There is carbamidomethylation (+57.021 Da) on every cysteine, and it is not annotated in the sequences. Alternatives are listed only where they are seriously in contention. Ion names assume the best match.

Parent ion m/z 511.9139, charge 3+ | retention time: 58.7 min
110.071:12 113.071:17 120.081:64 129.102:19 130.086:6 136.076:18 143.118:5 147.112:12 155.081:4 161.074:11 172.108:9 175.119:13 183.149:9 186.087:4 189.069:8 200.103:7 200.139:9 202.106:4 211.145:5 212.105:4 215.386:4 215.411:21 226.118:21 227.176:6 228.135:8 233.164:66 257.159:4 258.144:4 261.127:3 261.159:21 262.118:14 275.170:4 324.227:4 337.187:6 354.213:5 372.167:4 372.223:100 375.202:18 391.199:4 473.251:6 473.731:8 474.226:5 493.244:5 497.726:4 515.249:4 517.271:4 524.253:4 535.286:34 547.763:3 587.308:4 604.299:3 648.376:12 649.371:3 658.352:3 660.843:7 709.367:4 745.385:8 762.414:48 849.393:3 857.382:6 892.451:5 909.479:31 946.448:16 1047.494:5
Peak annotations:
| m/z | ion |
|---|---|
| 175.119 | y1 |
| 587.308 | y4 |
| 849.393 | y6 |
| 946.448 | y7 |
| 473.731 | y7^2+ |
| 1047.494 | y8 |
| 524.253 | y8^2+ |
| 189.069 | b2 |
| 515.249 | y8-18^2+ |
| 161.074 | a2 |
| 110.071 | immonium H |
| 120.081 | immonium F |
Proposed peptides:
1. GMVAQTPFDQFHR - high
Mods: none | Molecular formula: C68H100N20O19S | Matched intensity: 19% | Bond coverage: 6 of 12 | Residues whose order the peaks leave open: G1-M2, V3-Q5, F8-D9, Q10-H12

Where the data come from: Enzymatic digestion was performed using trypsin. MS/MS on Q Exactive HF-X, fragmentation by HCD.